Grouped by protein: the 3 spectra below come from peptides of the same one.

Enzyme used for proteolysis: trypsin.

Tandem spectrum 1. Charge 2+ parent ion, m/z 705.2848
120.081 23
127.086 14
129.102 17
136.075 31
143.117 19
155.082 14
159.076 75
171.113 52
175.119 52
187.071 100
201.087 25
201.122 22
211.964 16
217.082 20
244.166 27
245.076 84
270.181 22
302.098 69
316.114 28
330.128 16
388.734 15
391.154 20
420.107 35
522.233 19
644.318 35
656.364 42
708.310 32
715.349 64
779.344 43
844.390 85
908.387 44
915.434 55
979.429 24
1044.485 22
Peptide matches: {"DADEAEAWM[+15.9949]AER": 0.99}
Fragment ions: 159.076 a2+; 175.119 y1+; 187.071 b2+; 302.098 b3+; 316.114 internal ADE; 330.128 internal EAE; 522.233 y4+; 644.318 y5-CH4SO+; 708.310 y5+; 715.349 y6-CH4SO+; 779.344 y6+; 844.390 y7-CH4SO+; 908.387 y7+; 915.434 y8-CH4SO+; 979.429 y8+

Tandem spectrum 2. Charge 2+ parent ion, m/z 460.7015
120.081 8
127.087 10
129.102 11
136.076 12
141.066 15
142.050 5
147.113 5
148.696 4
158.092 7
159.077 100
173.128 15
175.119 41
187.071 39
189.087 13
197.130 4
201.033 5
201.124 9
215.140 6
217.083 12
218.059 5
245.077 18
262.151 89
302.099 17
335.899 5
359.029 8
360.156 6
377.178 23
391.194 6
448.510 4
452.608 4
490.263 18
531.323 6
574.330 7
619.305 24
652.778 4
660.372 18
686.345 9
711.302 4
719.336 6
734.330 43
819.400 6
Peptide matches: {"DADEIDSR": 0.99}
Fragment ions: 158.092 y1-NH3+; 159.077 a2+; 175.119 y1+; 187.071 b2+; 217.083 internal DE-CO; 245.077 internal DE; 262.151 y2+; 302.099 b3+; 377.178 y3+; 490.263 y4+; 619.305 y5+; 734.330 y6+

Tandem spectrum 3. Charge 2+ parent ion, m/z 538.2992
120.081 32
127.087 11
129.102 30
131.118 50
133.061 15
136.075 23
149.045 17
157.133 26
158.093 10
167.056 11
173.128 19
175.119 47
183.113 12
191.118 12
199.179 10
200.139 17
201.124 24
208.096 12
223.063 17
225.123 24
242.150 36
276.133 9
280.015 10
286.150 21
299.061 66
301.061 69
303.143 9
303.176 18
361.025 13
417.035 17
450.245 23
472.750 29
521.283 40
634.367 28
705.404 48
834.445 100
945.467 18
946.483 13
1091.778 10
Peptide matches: {"LQEALAFQR": 0.99}
Fragment ions: 120.081 imm. F; 158.093 y1-NH3+; 175.119 y1+; 225.123 b2-NH3+; 242.150 b2+; 276.133 internal FQ; 286.150 y2-NH3+; 303.176 y2+; 450.245 y3+; 472.750 y8-H2O++; 521.283 y4+; 634.367 y5+; 705.404 y6+; 834.445 y7+

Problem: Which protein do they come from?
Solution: Spectrin (PTSG_09540, F2ULA6, Salpingoeca rosetta).